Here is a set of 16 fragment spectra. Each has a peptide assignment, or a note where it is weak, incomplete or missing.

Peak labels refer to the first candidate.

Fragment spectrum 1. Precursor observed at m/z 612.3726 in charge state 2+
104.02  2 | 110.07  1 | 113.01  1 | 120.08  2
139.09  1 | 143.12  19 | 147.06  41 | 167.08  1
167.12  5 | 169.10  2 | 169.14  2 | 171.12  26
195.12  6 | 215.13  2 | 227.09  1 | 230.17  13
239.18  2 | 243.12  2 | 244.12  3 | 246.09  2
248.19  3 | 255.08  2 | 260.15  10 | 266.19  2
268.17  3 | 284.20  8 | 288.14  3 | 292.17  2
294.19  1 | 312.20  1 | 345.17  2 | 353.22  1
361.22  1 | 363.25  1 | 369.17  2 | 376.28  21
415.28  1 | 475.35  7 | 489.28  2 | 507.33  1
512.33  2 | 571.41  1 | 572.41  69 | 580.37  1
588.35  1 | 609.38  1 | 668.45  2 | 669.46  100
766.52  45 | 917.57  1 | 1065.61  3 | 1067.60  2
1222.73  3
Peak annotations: 376.28: y1 +K(+229.16) | 475.35: y2 +V | 572.41: y3 +P | 669.46: y4 +P | 766.52: y5 +P | 171.12: b2 +AV | 284.20: b3 +L | 266.19: b3-H2O | 143.12: a2 | 167.12: internal PP-CO | 195.12: internal PP | 260.15: internal LC(+71.04)-CO | 288.14: internal LC(+71.04) | 292.17: internal PPP | 294.19: internal PPV | 369.17: internal C(+71.04)PP | 230.17: intact tag
Proposed sequence: AVLC(+71.04)PPPVK(+229.16) (secure, 99%)
Calculated monoisotopic mass: 1222.7311 Da; Bonds covered: 7 of 8

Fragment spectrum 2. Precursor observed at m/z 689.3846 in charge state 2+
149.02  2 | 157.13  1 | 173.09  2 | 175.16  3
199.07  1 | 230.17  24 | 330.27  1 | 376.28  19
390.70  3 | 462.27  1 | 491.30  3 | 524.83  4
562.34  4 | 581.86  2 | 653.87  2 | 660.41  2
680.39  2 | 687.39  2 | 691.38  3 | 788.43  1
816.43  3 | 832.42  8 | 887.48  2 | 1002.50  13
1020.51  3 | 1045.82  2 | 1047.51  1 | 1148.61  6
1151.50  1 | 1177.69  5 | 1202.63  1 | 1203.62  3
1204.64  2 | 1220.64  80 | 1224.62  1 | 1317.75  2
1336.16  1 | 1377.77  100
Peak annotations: 376.28: y1 +K(+229.16) | 491.30: y2 +D | 562.34: y3 +A | 691.38: y4 +E | 524.83: y5^2 +K(+229.16) | 1177.69: y6 +E | 653.87: y7^2 +E | 687.39: b4 | 816.43: b5 +E | 887.48: b6 +A | 1002.50: b7 +D | 173.09: a2 | 788.43: a5 | 680.39: precursor-H2O^2 | 1377.77: precursor | 230.17: intact tag
Proposed sequence: AEEK(+229.16)EADK(+229.16) (secure, 99%)
Calculated monoisotopic mass: 1376.7553 Da; Bonds covered: 7 of 7

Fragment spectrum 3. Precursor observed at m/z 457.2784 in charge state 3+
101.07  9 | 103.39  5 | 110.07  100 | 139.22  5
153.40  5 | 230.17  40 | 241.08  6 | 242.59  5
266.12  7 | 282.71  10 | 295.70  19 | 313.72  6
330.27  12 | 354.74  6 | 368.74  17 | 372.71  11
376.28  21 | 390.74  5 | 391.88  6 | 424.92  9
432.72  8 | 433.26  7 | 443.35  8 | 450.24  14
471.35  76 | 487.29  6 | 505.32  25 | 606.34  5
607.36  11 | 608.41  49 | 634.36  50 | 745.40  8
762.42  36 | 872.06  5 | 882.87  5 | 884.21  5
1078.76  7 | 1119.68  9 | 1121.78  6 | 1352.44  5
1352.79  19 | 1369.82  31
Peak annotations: 376.28: y1 +K(+229.16) | 505.32: y2 +E | 634.36: y3 +E | 762.42: y4 +Q | 450.24: y5^2 +H | 471.35: b2 +K(+229.16)L | 608.41: b3 +H | 368.74: b4^2 +Q | 433.26: b5^2 +E | 745.40: y4-NH3 | 372.71: y4-H2O^2 | 295.70: b3-H2O^2 | 330.27: a1 | 443.35: a2 | 1369.82: precursor | 266.12: internal HQ | 101.07: imm. Q | 110.07: imm. H | 230.17: intact tag
Proposed sequence: K(+229.16)LHQEEK(+229.16) (favoured, 75%); or (+229.16)-KLHQEEK(+229.16) (outside chance, 10%)
The fragments leave the site open.

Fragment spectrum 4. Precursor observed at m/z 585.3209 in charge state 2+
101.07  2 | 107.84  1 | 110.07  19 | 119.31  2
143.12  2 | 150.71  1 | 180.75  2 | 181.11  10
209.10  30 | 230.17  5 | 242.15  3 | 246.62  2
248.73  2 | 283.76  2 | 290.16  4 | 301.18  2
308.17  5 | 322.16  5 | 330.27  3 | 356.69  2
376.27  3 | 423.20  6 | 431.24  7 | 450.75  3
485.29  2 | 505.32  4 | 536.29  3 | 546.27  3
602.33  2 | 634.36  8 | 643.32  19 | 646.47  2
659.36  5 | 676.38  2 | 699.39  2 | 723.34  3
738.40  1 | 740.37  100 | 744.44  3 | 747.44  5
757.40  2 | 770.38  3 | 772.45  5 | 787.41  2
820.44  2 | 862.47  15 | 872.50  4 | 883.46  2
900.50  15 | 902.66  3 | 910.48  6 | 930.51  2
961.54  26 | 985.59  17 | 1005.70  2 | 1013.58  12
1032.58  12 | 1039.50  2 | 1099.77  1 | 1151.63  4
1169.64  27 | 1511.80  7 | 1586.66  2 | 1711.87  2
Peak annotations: 376.27: y1 +K(+229.16) | 505.32: y2 +E | 634.36: y3 +E | 747.44: y4 +I | 862.47: y5 +D | 961.54: y6 +V | 1032.58: y7 +A | 209.10: b2 +HA | 308.17: b3 +V | 423.20: b4 +D | 536.29: b5 +I | 290.16: b3-H2O | 181.11: a2 | 1169.64: precursor | 110.07: imm. H | 230.17: intact tag
Proposed sequence: HAVDIEEK(+229.16) (secure, 99%)
Calculated monoisotopic mass: 1168.6291 Da; Bonds covered: 7 of 7

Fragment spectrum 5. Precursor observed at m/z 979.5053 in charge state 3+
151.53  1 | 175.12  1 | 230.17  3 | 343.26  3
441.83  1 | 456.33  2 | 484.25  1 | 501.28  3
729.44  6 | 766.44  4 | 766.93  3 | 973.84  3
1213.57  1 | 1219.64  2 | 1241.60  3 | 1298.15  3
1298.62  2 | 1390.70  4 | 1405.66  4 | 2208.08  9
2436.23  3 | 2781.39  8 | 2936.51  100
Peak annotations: 175.12: y1 +R | 501.28: y4 +PQT | 1405.66: y13 | 2208.08: y18 | 343.26: b1 +(+229.16)-I | 456.33: b2 +I | 729.44: b5 +SAN(+0.98) | 766.44: b10^2 | 2436.23: b19 | 484.25: y4-NH3 | 973.84: precursor-NH3^3 | 2936.51: precursor | 230.17: intact tag
Proposed sequence: (+229.16)-IISAN(+0.98)GC(+71.04)K(+229.16)VDNSSLTGESEPQTR (probable, 90%)
Calculated monoisotopic mass: 2935.4963 Da; Bonds covered: 6 of 22

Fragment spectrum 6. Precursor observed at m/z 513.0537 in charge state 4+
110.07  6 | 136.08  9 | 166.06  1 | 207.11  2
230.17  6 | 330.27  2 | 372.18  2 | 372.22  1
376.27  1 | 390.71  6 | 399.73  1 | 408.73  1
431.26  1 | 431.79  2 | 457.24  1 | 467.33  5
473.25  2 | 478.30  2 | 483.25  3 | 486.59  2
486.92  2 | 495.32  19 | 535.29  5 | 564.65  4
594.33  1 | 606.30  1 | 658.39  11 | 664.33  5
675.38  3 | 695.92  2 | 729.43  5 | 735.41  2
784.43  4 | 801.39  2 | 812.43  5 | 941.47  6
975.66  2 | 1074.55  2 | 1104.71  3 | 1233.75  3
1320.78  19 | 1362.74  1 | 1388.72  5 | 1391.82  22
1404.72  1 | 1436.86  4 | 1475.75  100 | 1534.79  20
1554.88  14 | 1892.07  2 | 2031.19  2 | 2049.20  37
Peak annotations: 376.27: y1 +K(+229.16) | 431.79: y3^2 +K(+229.16)E | 975.66: y4 +I | 1104.71: y5 +E | 1233.75: y6 +E | 1320.78: y7 +S | 1391.82: y8 +A | 1554.88: y9 +Y | 564.65: y10^3 +H | 495.32: b2 +(+229.16)-KH | 658.39: b3 +Y | 729.43: b4 +A | 408.73: b5^2 +S | 473.25: b6^2 +E | 1074.55: b7 +E | 478.30: b2-NH3 | 399.73: b5-H2O^2 | 330.27: a1 | 467.33: a2 | 2049.20: precursor | 372.18: internal EEI | 110.07: imm. H | 136.08: imm. Y | 230.17: intact tag
Proposed sequence: (+229.16)-KHYASEEIK(+229.16)EK(+229.16) (uncertain, 50%); or K(+229.16)HYASEEIK(+229.16)EK(+229.16) (uncertain, 50%)
The fragments leave the site open.

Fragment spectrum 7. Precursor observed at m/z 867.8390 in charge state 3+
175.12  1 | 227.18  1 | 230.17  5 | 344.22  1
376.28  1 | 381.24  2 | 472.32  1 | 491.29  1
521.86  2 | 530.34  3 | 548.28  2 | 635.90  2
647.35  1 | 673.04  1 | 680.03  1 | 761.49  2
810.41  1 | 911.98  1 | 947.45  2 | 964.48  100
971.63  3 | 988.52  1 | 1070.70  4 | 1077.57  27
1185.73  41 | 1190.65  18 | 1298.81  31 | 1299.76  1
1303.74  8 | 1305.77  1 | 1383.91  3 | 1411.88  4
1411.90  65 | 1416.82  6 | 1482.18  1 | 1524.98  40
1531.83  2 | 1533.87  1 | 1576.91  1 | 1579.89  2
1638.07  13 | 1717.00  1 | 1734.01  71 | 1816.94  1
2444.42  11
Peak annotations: 175.12: y1 +R | 548.28: y4 +QAC(+71.04) | 647.35: y5 +V | 810.41: y6 +Y | 964.48: y8 +PG | 1077.57: y9 +L | 1190.65: y10 +I | 1303.74: y11 +L | 1416.82: y12 +I | 761.49: b2 +(+229.16)-C(+71.04)K(+229.16) | 381.24: b2^2 | 971.63: b4 +PL | 1070.70: b5 +V | 1185.73: b6 +D | 1298.81: b7 +I | 1411.88: b8 +L | 1524.98: b9 +I | 1638.07: b10 +L | 947.45: y8-NH3 | 230.17: intact tag
Proposed sequence: (+229.16)-C(+71.04)K(+229.16)PLVDILILPGYVQAC(+71.04)R (secure, 99%)
Calculated monoisotopic mass: 2600.4952 Da; Bonds covered: 12 of 17

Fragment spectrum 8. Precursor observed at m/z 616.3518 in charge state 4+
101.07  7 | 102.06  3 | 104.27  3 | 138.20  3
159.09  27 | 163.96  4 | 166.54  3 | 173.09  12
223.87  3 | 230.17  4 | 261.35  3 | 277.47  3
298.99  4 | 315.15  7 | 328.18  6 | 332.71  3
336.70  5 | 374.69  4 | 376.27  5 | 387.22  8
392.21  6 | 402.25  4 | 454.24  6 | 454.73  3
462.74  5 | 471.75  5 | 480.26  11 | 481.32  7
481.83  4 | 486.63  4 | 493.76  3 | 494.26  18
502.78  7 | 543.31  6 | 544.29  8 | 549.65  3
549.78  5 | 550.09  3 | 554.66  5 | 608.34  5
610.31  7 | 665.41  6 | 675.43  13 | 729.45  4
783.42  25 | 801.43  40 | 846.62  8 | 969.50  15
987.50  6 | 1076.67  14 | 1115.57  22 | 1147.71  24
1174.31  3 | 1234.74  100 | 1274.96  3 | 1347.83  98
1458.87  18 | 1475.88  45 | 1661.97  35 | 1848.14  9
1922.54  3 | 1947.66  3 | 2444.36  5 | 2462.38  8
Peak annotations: 376.27: y1 +K(+229.16) | 846.62: y3 +LK(+229.16) | 481.32: y4^2 +D | 1076.67: y5 +D | 1147.71: y6 +A | 1234.74: y7 +S | 1347.83: y8 +L | 1475.88: y9 +Q | 1661.97: y10 +W | 554.66: y10^3 | 801.43: b4 | 494.26: b5^2 +W | 1115.57: b6 +Q | 665.41: y8-H2O^2 | 1458.87: y9-NH3 | 328.18: b3-H2O^2 | 783.42: b4-H2O | 392.21: b4-H2O^2 | 969.50: b5-H2O | 2462.38: precursor | 315.15: internal QW | 101.07: imm. Q | 102.06: imm. E | 159.09: imm. W | 230.17: intact tag
Proposed sequence: (+229.16)-EK(+72.02)NQWQLSADDLK(+229.16)K(+229.16) (favoured, 70%)

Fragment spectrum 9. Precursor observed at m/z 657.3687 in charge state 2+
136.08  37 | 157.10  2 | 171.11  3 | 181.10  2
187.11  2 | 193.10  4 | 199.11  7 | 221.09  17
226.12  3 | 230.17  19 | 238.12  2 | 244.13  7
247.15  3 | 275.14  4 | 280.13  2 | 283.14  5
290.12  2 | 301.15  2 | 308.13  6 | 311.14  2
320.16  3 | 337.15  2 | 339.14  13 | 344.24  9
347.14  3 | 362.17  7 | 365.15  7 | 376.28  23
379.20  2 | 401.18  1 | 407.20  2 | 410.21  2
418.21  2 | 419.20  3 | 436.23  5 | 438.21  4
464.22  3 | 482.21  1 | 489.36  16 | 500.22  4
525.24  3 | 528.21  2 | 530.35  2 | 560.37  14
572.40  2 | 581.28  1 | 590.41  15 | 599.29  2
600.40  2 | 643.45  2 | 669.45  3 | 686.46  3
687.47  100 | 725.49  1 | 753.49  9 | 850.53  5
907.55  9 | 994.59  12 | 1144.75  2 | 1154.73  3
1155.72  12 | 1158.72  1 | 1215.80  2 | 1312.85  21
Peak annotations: 376.28: y1 +K(+229.16) | 489.36: y2 +L | 590.41: y3 +T | 687.47: y4 +P | 850.53: y5 +Y | 907.55: y6 +G | 994.59: y7 +S | 221.09: b2 +YG | 320.16: b3 +V | 407.20: b4 +S | 464.22: b5 +G | 572.40: y3-H2O | 669.45: y4-H2O | 193.10: a2 | 379.20: a4 | 436.23: a5 | 157.10: internal GV | 171.11: internal PT-CO | 181.10: internal PT-H2O | 187.11: internal VS | 199.11: internal PT | 226.12: internal GVS-H2O | 244.13: internal GVS | 290.12: internal SGY-H2O | 301.15: internal GVSG | 308.13: internal SGY | 362.17: internal YPT | 419.20: internal GYPT | 136.08: imm. Y | 230.17: intact tag
Proposed sequence: YGVSGYPTLK(+229.16) (secure, 99%)
Calculated monoisotopic mass: 1312.7230 Da; Bonds covered: 8 of 9

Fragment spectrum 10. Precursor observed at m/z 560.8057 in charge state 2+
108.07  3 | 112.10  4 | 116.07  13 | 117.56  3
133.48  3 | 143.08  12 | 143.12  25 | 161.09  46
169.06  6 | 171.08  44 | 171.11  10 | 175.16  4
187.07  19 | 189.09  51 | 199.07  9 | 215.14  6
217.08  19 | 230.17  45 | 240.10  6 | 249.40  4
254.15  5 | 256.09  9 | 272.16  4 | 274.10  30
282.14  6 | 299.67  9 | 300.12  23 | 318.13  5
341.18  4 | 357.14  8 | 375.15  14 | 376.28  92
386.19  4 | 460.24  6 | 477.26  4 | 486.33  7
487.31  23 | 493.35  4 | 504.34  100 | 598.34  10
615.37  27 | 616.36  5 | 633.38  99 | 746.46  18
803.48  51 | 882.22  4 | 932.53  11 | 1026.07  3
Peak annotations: 376.28: y1 +K(+229.16) | 504.34: y2 +Q | 633.38: y3 +E | 746.46: y4 +L | 803.48: y5 +G | 932.53: y6 +E | 189.09: b2 +TS | 318.13: b3 +E | 375.15: b4 +G | 486.33: y2-H2O | 487.31: y2-NH3 | 615.37: y3-H2O | 616.36: y3-NH3 | 171.08: b2-H2O | 300.12: b3-H2O | 357.14: b4-H2O | 161.09: a2 | 143.12: internal GL-CO | 169.06: internal EG-H2O | 171.11: internal GL | 187.07: internal EG | 199.07: internal SE-H2O | 217.08: internal SE | 256.09: internal SEG-H2O | 274.10: internal SEG | 230.17: intact tag
Proposed sequence: TSEGLEQK(+229.16) (secure, 99%)
Calculated monoisotopic mass: 1119.5975 Da; Bonds covered: 6 of 7

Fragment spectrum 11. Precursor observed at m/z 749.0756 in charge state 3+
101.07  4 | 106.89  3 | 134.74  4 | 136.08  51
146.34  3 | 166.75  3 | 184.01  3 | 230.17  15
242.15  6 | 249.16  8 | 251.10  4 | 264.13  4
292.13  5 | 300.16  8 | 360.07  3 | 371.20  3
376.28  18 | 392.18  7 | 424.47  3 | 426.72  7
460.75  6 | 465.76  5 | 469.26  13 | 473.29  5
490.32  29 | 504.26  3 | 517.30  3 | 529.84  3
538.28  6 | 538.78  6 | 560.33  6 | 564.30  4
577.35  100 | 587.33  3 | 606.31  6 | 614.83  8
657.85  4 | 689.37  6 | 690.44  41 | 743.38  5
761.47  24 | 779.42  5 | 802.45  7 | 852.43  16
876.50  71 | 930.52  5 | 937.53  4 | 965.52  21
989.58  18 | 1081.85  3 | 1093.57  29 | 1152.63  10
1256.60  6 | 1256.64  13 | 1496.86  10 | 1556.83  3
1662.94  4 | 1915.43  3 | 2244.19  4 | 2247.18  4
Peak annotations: 376.28: y1 +K(+229.16) | 490.32: y2 +N | 577.35: y3 +S | 690.44: y4 +I | 761.47: y5 +A | 876.50: y6 +D | 989.58: y7 +I | 1152.63: y8 +Y | 251.10: b2 +YS | 852.43: b5 +DK(+229.16)E | 426.72: b5^2 | 965.52: b6 +L | 1093.57: b7 +Q | 1256.64: b8 +Y | 473.29: y2-NH3 | 560.33: y3-NH3 | 538.28: b7-H2O^2 | 538.78: b7-NH3^2 | 242.15: internal LQ | 264.13: internal QY-CO | 292.13: internal QY | 300.16: internal IDA | 689.37: internal SDK(+229.16)E | 101.07: imm. Q | 136.08: imm. Y | 230.17: intact tag
Proposed sequence: YSDK(+229.16)ELQYIDAISNK(+229.16) (secure, 99%)
Calculated monoisotopic mass: 2244.2044 Da; Bonds covered: 11 of 14

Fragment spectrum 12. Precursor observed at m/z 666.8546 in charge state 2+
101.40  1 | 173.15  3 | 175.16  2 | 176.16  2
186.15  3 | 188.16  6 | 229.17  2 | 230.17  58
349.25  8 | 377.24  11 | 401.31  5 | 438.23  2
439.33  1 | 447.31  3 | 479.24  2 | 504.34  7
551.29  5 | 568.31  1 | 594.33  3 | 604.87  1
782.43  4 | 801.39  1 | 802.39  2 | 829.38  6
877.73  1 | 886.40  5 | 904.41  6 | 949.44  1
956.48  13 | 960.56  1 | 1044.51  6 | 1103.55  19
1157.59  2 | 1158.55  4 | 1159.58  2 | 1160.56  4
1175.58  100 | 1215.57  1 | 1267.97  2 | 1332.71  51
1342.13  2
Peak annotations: 447.31: y2 +K(+229.16)A | 504.34: y3 +G | 782.43: y5 +DY | 956.48: y6 +C(+71.04) | 377.24: b1 +(+229.16)-F | 551.29: b2 +C(+71.04) | 829.38: b4 +DY | 886.40: b5 +G | 349.25: a1 | 801.39: a4 | 1332.71: precursor | 230.17: intact tag
Proposed sequence: (+229.16)-FC(+71.04)DYGK(+229.16)A (probable, 90%)
Calculated monoisotopic mass: 1331.6950 Da; Bonds covered: 4 of 6

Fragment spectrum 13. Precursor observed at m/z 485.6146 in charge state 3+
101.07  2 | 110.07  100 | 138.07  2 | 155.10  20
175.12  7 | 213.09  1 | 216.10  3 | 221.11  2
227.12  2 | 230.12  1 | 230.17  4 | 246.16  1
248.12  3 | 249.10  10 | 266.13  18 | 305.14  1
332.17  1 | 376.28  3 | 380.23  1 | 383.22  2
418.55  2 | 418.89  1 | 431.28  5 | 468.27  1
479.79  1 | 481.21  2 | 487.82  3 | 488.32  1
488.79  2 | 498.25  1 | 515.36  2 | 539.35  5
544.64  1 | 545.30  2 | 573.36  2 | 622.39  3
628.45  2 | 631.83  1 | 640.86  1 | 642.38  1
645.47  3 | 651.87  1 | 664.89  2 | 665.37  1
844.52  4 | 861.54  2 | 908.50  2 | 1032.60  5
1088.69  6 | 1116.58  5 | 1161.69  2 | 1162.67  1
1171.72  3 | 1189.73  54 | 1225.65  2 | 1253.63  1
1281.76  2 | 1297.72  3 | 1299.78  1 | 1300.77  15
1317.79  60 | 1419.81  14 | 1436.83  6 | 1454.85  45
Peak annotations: 175.12: y1 +R | 645.47: y3 +LK(+229.16) | 861.54: y5 +SE | 431.28: y5^2 | 487.82: y6^2 +I | 1088.69: y7 +N | 1189.73: y8 +T | 1317.79: y9 +Q | 266.13: b2 +HQ | 515.36: y2-NH3 | 844.52: y5-NH3 | 1171.72: y8-H2O | 1299.78: y9-H2O | 1300.77: y9-NH3 | 248.12: b2-H2O | 249.10: b2-NH3 | 332.17: b6-H2O^2 | 1454.85: precursor | 216.10: internal TN | 230.12: internal QT | 101.07: imm. Q | 110.07: imm. H | 230.17: intact tag
Proposed sequence: HQTNISELK(+229.16)R (secure, 99%)
Calculated monoisotopic mass: 1453.8204 Da; Bonds covered: 7 of 9

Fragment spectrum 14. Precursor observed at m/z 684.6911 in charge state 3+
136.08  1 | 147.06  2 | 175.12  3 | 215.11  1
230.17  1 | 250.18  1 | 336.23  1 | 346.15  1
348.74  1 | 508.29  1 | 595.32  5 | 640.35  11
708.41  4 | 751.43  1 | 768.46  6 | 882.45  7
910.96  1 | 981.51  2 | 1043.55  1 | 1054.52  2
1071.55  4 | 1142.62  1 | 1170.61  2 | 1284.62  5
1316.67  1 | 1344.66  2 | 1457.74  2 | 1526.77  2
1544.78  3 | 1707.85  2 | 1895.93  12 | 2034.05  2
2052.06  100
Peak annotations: 175.12: y1 +R | 508.29: y4 +YLG | 595.32: y5 +S | 708.41: y6 +I | 882.45: y7 +C(+71.04) | 981.51: y8 +V | 1284.62: y10 +C(+71.04)E | 250.18: b2^2 +(+229.16)-LR | 768.46: b5 +PGD | 1071.55: b7 +C(+71.04)E | 1170.61: b8 +V | 1344.66: b9 +C(+71.04) | 1457.74: b10 +I | 1544.78: b11 +S | 1707.85: b12 +Y | 910.96: b13^2 +L | 215.11: y2-NH3 | 751.43: b5-NH3 | 1054.52: b7-NH3 | 1526.77: b11-H2O | 1043.55: a7 | 1142.62: a8 | 1316.67: a9 | 2052.06: precursor | 136.08: imm. Y | 230.17: intact tag
Proposed sequence: (+229.16)-LRPGDC(+71.04)EVC(+71.04)ISYLGR (secure, 99%)
Calculated monoisotopic mass: 2051.0495 Da; Bonds covered: 10 of 14

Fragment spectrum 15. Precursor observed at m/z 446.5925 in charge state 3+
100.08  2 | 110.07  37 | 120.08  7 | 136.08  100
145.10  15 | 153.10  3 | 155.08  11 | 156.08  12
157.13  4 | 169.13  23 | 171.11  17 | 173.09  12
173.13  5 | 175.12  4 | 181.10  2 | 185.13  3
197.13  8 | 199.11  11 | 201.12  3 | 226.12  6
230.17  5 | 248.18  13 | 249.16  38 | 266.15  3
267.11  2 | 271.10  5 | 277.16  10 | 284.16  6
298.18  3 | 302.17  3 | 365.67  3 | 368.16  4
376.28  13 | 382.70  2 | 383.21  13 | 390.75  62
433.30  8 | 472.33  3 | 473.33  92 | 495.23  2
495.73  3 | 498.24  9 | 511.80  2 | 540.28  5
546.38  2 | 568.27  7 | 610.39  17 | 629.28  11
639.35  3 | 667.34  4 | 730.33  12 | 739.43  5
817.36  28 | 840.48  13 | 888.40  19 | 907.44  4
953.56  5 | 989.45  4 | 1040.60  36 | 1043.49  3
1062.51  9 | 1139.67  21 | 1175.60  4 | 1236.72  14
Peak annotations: 376.28: y1 +K(+229.16) | 473.33: y2 +P | 610.39: y3 +H | 739.43: y4 +E | 840.48: y5 +T | 953.56: y6 +I | 1040.60: y7 +S | 1139.67: y8 +V | 1236.72: y9 +P | 199.11: b2 +TP | 298.18: b3 +V | 511.80: y7-H2O^2 | 181.10: b2-H2O | 171.11: a2 | 266.15: internal PVS-H2O | 284.16: internal PVS | 302.17: internal SIT | 368.16: internal TEH | 110.07: imm. H | 230.17: intact tag
Proposed sequence: TPVSITEHPK(+229.16) (secure, 99%)
Calculated monoisotopic mass: 1336.7554 Da; Bonds covered: 9 of 9

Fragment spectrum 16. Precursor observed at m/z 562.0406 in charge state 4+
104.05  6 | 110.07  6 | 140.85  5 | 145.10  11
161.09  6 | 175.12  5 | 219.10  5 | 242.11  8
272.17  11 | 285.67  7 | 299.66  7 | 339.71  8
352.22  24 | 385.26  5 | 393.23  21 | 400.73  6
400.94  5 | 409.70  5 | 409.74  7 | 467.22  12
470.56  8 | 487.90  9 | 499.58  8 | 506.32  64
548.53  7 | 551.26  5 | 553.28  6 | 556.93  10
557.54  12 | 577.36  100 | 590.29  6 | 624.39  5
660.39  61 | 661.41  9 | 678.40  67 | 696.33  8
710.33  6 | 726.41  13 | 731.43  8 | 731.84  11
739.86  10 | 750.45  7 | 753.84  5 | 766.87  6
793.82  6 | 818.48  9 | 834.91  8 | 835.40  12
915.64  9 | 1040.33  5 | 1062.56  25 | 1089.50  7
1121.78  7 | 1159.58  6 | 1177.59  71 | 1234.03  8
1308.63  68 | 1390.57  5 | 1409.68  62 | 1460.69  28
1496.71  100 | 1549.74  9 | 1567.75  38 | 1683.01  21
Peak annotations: 175.12: y1 +R | 272.17: y2 +P | 385.26: y3 +L | 726.41: y6 +HGF | 1062.56: y9 +HAQ | 1177.59: y10 +D | 1308.63: y11 +M | 1409.68: y12 +T | 470.56: y12^3 | 1496.71: y13 +S | 499.58: y13^3 | 1567.75: y14 +A | 834.91: y15^2 +T | 556.93: y15^3 | 393.23: b1 +(+229.16)-Y | 506.32: b2 +L | 577.36: b3 +A | 678.40: b4 +T | 1159.58: y10-H2O | 739.86: y13-H2O^2 | 1549.74: y14-H2O | 660.39: b4-H2O | 731.43: b5-H2O | 557.54: precursor-H2O^4 | 104.05: imm. M | 110.07: imm. H
Proposed sequence: (+229.16)-YLATASTMDHAQHGFLPR (favoured, 75%)

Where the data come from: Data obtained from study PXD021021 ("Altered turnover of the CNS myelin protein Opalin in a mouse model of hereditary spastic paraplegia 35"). The sample derives from Mus musculus. Digest: trypsin. Instrument of acquisition: LTQ Orbitrap Velos. Fragment peaks have been charge-reduced to 1+ wherever their charge could be determined.